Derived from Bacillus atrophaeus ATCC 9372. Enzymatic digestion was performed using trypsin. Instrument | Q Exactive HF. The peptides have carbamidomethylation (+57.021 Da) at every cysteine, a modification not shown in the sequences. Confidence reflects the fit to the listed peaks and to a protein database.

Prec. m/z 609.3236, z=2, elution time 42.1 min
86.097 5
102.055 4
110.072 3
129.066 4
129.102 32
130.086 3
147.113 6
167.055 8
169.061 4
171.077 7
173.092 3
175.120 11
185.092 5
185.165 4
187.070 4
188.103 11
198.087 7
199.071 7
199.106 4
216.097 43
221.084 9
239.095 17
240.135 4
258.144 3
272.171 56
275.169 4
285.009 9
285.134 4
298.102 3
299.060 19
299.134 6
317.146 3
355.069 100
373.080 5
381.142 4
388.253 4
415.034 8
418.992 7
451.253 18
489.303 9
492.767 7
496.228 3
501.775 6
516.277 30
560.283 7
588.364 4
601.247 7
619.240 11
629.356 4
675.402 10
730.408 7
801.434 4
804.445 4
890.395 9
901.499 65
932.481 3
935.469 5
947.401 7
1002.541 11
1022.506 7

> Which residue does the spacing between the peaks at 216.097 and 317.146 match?
Spacing 101.049 -> threonine (T), residue mass 101.048.

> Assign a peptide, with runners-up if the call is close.
NTTPESVTLQK
Estimated confidence: near certain

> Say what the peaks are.
- y8, 901.50
- b2, 216.10
- y1-H2O, 129.10
- y8^2, 451.25
- y9, 1002.54
- a2, 188.10
- y6, 675.40
- y4, 489.30
- b2-H2O, 198.09
- b2-NH3, 199.07
- y9-H2O^2, 492.77
- y9^2, 501.78
- y1, 147.11
- b3-H2O, 299.13
- immonium L/I, 86.10
- y7, 804.45
- y3, 388.25
- immonium E, 102.06
- y2, 275.17
- y5, 588.36
- y1-NH3, 130.09
- b3, 317.15
- y2-NH3, 258.14

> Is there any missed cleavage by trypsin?
No.